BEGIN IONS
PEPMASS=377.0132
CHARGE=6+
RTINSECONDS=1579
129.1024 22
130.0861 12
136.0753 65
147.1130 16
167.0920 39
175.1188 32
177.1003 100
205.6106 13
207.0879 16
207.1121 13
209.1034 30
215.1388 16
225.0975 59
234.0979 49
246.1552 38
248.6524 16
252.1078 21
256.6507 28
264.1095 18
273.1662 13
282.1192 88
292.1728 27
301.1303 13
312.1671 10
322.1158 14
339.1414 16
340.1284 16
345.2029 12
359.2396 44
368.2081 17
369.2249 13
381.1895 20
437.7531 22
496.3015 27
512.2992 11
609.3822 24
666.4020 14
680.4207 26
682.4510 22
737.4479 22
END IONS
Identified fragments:
  175.1188 y1
  246.1552 y2
  359.2396 y3
  496.3015 y4
  248.6524 y4 2+
  609.3822 y5
  680.4207 y6
  437.7531 y7 2+
  292.1728 y7 3+
  225.0975 b2
  282.1192 b3
  381.1895 b4
  207.0879 b2-H2O
  264.1095 b3-H2O
  301.1303 internal HY
  136.0753 imm. Y
Ranking: {"HSGVSDHYAENDAH[Carbamidomethyl]ALHLAR": "55%", "HSGVSDH[Carbamidomethyl]YAENDAHALHLAR": "5%", "anything else": "40%"}
Precursor neutral mass: 2256.036 Da

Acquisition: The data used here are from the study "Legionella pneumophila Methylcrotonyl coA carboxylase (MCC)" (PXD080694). Species listed for the study: Legionella pneumophila subsp. pneumophila and Legionella pneumophila subsp. pneumophila str. Philadelphia 1. Sample details: strain: Philadelphia 1 (ATCC 33152); extract: StrepXT affinity purification, SDS-PAGE gel band. Digest: trypsin. Acquired on Orbitrap Exploris 240.